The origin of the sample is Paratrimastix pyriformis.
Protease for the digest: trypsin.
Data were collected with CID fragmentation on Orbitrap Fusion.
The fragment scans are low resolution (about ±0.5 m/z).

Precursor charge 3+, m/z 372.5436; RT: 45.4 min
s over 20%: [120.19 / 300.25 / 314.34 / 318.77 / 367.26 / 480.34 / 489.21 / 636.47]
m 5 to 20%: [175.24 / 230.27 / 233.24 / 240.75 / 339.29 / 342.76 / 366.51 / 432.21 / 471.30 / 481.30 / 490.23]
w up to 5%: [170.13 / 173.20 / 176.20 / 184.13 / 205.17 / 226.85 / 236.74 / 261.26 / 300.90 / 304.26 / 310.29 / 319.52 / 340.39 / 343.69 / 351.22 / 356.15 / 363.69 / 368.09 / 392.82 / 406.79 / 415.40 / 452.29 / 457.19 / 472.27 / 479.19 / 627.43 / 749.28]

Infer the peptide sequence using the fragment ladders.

Precursor m/z 372.5436 at 3+ works out to 1114.609 Da neutral mass.

y series, C-terminal residue first, counted from water plus a proton (19.018):
y1 175.24: +156.22 = R
y2 304.26: +129.02 = E
y3 432.21: +127.95 = Q
y4 489.21: +57.00 = G
y5 636.47: +147.26 = F
From the last y ion up to MH+: 479.15 = a gap (could be H + L/I, or S + Y, after taking off the terminal +229.16, in either order)

b series from the N-terminal end, starting value H+ (1.007):
b1 367.26: +366.25 = H with the terminal +229.16
b2 480.34: +113.08 = L/I

The match is (+229.16)-HLFGQER (calculated mass 1114.609 Da). These steps cannot tell L from I.

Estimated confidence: 0.99
Matched peaks: 175.24 = y1, 304.26 = y2, 432.21 = y3, 489.21 = y4, 636.47 = y5, 318.77 = y5²⁺, 367.26 = b1, 184.13 = b1²⁺, 480.34 = b2, 240.75 = b2²⁺, 314.34 = b3²⁺, 342.76 = b4²⁺, 406.79 = b5²⁺, 339.29 = a1, 120.19 = F immonium, 368.09 = b1 iso1, 481.30 = b2 iso1, 490.23 = y4 iso1